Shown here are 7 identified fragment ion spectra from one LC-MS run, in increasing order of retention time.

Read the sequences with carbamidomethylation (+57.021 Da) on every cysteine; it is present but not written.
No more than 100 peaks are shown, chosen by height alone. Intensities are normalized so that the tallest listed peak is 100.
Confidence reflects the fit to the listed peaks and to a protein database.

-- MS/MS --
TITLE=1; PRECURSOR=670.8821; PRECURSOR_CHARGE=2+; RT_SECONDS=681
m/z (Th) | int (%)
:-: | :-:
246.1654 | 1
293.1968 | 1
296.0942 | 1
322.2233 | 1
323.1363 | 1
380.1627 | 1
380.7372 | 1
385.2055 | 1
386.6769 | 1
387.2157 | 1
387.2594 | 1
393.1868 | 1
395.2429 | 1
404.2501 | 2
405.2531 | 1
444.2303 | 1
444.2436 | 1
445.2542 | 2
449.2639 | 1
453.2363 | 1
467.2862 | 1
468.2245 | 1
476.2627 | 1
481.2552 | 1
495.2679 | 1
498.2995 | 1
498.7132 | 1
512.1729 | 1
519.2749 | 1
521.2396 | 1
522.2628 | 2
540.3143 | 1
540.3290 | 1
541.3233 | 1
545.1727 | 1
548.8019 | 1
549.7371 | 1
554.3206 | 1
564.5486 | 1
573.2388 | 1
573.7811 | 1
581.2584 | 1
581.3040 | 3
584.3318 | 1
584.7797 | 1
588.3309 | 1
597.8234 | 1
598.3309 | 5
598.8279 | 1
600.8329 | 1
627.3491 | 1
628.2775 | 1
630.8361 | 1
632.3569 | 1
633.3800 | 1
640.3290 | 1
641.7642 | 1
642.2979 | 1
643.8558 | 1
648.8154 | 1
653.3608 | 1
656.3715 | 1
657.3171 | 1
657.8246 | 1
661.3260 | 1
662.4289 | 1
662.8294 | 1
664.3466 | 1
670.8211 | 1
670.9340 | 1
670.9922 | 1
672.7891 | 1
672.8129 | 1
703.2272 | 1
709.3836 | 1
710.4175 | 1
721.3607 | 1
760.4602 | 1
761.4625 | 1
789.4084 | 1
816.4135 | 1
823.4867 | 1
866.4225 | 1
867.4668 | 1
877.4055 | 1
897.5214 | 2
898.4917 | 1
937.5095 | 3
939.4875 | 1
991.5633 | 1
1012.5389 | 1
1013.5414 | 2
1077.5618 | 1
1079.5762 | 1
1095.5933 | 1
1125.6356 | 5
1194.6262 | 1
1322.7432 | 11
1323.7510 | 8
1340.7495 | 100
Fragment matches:
y4	404.25
y5	519.27
y6	632.36
y7	760.46
y7++	380.74
y8	897.52
y8++	449.26
y9	1012.54
y10	1125.64
b4	444.24
b5	581.30
b8	937.51
b10	1095.59
b11	1194.63
b11++	597.82
y10-H2O++	554.32
b10-H2O	1077.56
parent	1340.75
y4 iso1	405.25
Proposed peptide: SKLDHKLDGTVK, probability 0.90

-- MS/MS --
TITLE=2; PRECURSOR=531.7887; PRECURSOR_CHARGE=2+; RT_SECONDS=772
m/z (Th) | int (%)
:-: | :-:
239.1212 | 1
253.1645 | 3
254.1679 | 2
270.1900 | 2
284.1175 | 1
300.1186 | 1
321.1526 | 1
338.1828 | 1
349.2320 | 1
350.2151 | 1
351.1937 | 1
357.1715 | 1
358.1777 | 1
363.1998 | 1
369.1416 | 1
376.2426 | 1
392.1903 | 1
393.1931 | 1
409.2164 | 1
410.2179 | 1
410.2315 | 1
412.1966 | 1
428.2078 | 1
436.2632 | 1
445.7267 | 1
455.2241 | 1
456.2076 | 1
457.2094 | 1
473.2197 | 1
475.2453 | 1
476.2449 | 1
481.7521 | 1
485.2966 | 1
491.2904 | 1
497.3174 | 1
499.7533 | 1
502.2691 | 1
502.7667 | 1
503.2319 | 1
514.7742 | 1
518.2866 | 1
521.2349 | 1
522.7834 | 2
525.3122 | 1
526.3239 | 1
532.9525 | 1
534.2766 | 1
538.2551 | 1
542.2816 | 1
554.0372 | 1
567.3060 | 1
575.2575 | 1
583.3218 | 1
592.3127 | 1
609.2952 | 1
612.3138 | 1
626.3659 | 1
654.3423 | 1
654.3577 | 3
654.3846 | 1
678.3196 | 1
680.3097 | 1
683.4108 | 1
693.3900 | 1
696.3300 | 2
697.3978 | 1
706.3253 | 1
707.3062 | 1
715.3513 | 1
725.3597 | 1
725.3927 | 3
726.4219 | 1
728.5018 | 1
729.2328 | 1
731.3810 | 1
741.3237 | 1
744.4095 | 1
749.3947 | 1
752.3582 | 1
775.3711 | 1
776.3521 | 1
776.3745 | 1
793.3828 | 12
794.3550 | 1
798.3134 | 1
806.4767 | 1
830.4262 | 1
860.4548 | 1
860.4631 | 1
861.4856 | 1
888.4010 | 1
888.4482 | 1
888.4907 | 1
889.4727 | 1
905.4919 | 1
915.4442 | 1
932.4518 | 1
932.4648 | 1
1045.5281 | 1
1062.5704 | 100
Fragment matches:
y2	338.18
y3	409.22
y5	609.30
y6	696.33
y7	793.38
y8++	475.25
b2	270.19
b5	525.31
b6	654.36
b7	725.39
b7++	363.20
b8	888.45
y2-NH3	321.15
y3-NH3	392.19
y4-NH3	521.23
y6-H2O	678.32
y7-H2O	775.37
y7-NH3	776.35
y8-NH3	932.45
b2-NH3	253.16
b3-H2O	349.23
b3-NH3	350.22
b4-H2O	436.26
a5	497.32
a7	697.40
a8	860.46
parent-H2O++	522.78
parent	1062.57
PSAEA internal	456.21
y3-NH3 iso1	393.19
y3 iso1	410.22
PSAEA internal iso1	457.21
y7-H2O iso1	776.37
Proposed peptide: LRPSAEAYR, probability 0.99

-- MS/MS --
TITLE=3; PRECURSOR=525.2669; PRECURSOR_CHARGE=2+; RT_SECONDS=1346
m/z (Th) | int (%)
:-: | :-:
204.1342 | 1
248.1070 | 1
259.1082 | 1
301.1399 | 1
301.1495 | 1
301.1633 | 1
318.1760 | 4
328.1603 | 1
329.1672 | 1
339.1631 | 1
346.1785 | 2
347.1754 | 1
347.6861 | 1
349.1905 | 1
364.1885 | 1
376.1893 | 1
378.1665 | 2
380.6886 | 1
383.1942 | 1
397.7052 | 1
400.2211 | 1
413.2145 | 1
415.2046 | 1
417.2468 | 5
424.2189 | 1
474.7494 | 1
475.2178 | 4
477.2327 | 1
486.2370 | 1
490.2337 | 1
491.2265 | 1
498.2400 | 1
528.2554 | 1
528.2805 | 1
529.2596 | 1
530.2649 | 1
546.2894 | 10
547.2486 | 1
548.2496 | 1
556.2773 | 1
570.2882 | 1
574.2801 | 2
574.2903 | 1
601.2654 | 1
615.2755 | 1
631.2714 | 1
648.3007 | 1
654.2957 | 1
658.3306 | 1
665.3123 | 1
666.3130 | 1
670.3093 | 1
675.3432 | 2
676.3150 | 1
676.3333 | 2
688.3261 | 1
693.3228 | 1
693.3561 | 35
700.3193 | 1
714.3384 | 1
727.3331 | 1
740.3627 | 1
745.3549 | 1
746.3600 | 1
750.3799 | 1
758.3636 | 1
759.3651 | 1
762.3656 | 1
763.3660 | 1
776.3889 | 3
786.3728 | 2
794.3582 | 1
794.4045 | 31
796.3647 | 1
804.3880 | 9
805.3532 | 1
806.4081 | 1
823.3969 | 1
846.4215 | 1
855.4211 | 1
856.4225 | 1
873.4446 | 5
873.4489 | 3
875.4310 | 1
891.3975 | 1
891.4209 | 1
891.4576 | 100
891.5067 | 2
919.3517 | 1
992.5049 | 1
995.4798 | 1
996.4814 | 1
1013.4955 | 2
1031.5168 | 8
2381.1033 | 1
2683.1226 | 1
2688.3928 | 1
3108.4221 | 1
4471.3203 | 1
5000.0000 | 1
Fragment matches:
y2	204.13
y3	318.18
y4	417.25
y5	546.29
y6	693.36
y7	794.40
y7++	397.71
y8	891.46
y9	992.50
y3-NH3	301.15
y4-NH3	400.22
y5-H2O	528.28
y5-NH3	529.26
y6-H2O	675.34
y6-NH3	676.33
y7-H2O	776.39
y8-H2O	873.44
b4-H2O	339.16
b5-H2O	486.24
b6-H2O	615.28
b7-H2O	714.34
PTF internal	346.18
FEV internal	376.19
TFE internal	378.17
PTFE internal	475.22
TFEV internal	477.23
FEVN internal	490.23
PTFEV internal	574.29
PTFEVN internal	688.33
y5-NH3 iso1	530.26
Proposed peptide: GTPTFEVNGK, probability 0.99

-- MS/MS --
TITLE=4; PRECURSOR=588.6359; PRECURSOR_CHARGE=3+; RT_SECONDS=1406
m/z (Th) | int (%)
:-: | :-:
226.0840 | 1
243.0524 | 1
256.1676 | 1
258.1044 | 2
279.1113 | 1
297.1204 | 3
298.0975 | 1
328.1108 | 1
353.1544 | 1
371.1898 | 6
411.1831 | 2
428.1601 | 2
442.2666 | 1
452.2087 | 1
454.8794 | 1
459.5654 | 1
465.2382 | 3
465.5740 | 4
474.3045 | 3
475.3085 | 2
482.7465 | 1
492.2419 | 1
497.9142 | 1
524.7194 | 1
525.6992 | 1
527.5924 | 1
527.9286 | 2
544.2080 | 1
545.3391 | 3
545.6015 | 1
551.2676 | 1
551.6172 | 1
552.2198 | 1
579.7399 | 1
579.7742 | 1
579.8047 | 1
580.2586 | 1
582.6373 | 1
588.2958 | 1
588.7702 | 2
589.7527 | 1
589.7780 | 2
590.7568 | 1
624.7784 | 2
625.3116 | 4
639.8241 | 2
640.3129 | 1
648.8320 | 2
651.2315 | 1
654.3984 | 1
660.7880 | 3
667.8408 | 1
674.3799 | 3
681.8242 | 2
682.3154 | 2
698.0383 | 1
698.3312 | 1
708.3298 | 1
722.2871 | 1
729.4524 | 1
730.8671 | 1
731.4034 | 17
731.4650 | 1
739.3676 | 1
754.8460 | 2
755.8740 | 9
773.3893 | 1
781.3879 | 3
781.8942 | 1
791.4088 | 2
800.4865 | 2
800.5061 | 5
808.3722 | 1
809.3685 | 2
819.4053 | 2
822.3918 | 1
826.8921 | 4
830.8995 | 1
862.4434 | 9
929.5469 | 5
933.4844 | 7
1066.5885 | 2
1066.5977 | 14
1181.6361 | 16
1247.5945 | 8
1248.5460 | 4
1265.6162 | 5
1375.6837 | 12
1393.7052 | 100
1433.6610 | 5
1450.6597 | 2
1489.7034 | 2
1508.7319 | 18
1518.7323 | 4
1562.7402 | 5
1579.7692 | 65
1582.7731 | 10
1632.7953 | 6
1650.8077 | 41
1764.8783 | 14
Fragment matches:
y6	729.45
y7	800.51
y8	929.55
y9	1066.60
y10	1181.64
y11++	648.83
y12	1393.71
y13	1508.73
y14	1579.77
y15	1650.81
b3	256.17
b4	371.19
b13	1433.66
y4-H2O	442.27
y11-H2O++	639.82
y11-NH3++	640.31
y12-H2O	1375.68
y14-NH3	1562.74
y14-H2O++	781.39
y15-H2O	1632.80
b13-H2O++	708.33
parent-H2O+++	582.64
DPD internal	328.11
y14-H2O++ iso1	781.89
Proposed peptide: LAADPDDHEARLELAK, probability 0.99

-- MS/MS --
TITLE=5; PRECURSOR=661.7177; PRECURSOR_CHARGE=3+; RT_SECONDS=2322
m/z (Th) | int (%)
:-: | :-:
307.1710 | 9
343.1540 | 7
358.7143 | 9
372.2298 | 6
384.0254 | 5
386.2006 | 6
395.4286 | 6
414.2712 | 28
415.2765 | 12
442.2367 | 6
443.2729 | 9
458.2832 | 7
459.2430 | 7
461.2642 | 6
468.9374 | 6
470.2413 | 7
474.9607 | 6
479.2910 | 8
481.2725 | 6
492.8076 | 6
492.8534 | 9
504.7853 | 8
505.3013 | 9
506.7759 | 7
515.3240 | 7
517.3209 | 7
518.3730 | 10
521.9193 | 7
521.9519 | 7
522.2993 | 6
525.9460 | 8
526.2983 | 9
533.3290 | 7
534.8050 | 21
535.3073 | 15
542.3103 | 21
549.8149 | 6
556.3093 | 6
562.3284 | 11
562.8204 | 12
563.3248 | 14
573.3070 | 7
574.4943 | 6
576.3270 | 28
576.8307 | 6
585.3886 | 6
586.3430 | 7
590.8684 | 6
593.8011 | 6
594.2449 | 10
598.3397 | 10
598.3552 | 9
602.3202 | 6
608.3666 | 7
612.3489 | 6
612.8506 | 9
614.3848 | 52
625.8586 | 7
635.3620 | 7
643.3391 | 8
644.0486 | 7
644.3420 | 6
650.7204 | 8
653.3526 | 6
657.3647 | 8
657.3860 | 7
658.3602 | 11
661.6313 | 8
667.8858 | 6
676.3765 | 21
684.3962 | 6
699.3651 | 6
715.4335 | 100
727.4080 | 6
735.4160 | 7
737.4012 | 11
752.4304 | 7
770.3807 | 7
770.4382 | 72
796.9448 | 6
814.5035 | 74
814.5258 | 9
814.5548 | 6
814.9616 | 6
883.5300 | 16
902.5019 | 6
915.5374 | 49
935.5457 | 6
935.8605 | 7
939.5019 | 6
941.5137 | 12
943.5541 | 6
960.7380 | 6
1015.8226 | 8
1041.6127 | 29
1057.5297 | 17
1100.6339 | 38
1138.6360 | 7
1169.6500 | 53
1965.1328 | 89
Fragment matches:
y4	414.27
y5	515.32
y6	614.38
y7	715.43
y8	814.50
y9	915.54
y9++	458.28
y10++	522.30
y11	1100.63
y18++	935.55
b5	556.31
b6	657.36
b7	770.44
b8	883.53
b10++	534.81
b11	1169.65
y11-NH3++	542.31
y12-H2O++	598.36
b7-H2O	752.43
b10-NH3++	526.30
b11-H2O++	576.33
b12-H2O++	625.86
b13-H2O++	676.38
GQTV internal	386.20
y4 iso1	415.28
b10++ iso1	535.31
b11-H2O++ iso1	576.83
Proposed peptide: LKADQTLIGQTVTVTGPLK, probability 0.99

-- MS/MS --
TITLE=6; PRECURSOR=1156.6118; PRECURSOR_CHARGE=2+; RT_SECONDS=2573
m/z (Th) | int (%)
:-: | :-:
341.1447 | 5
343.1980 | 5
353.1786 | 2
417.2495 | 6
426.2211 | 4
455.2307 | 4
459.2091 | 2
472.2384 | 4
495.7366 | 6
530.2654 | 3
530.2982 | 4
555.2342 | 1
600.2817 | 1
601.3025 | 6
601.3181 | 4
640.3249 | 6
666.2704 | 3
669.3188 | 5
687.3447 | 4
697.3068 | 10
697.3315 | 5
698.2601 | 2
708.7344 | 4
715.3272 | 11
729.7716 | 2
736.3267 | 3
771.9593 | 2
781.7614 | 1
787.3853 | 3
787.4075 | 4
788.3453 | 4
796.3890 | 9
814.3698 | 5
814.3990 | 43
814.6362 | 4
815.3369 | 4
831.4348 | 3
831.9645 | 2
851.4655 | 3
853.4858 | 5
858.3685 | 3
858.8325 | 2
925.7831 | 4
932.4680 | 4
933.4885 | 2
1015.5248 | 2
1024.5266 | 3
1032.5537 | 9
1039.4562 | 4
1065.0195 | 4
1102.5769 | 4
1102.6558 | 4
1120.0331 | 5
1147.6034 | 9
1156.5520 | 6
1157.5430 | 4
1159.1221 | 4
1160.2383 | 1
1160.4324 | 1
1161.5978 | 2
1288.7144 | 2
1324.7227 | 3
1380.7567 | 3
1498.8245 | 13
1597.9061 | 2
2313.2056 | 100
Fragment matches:
y3	417.25
y7	831.43
y8	932.47
y10	1102.58
y14	1498.82
y15	1597.91
b4	472.24
b6	715.33
b7	814.40
b9	1024.53
b13	1380.76
b3-H2O	341.14
b6-H2O	697.31
b7-H2O	796.39
parent-H2O++	1147.60
QTL internal	343.20
Proposed peptide: EQTLQDVPISVAVTGQQTIER, probability 0.90

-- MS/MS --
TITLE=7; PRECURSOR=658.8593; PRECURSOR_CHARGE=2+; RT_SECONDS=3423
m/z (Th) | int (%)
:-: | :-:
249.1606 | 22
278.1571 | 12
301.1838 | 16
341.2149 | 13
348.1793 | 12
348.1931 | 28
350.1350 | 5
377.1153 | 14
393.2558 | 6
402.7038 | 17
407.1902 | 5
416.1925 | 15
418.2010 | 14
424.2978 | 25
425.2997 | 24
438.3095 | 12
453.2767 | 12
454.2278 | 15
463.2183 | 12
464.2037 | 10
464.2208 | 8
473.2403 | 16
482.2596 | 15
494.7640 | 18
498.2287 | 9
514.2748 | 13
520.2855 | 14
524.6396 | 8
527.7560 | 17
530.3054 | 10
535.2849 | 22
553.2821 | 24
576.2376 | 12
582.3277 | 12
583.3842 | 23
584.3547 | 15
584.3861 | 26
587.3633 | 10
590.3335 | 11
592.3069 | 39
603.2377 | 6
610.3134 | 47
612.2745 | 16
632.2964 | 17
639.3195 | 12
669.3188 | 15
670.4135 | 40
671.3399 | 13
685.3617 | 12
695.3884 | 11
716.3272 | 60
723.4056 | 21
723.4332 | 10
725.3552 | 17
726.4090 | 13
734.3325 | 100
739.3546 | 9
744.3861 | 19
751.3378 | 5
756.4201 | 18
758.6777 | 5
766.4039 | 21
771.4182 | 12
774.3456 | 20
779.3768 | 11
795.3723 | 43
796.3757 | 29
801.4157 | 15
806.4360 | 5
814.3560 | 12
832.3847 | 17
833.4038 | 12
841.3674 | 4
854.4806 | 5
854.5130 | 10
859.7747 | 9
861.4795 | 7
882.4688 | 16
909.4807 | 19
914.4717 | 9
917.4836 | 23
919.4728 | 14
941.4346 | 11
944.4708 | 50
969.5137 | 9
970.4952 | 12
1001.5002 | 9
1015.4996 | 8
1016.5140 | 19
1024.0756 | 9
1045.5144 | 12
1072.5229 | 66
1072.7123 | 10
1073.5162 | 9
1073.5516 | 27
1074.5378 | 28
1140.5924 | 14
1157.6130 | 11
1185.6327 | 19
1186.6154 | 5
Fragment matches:
y6	583.38
y7	670.41
y9	854.51
y10	969.51
b3	348.19
b4	463.22
b7	734.33
b9	944.47
b10	1015.50
b11	1072.52
b12	1185.63
b7-H2O	716.33
a2	249.16
a12	1157.61
YAD internal	350.14
PSSPL internal	482.26
b4 iso1	464.22
Proposed peptide: LYADPSSPLAGLI, probability 0.99

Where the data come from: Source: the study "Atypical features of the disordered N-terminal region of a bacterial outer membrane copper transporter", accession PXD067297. The sample originates from Caulobacter vibrioides NA1000. Periplasmic/OM extraction with Zwittergent, FASP digestion with trypsin or trypsin/Glu-C, nanoElute C18 column, timsTOF Pro PASEF, Mascot search. The digesting enzyme was trypsin. Acquisition was done on timsTOF Pro.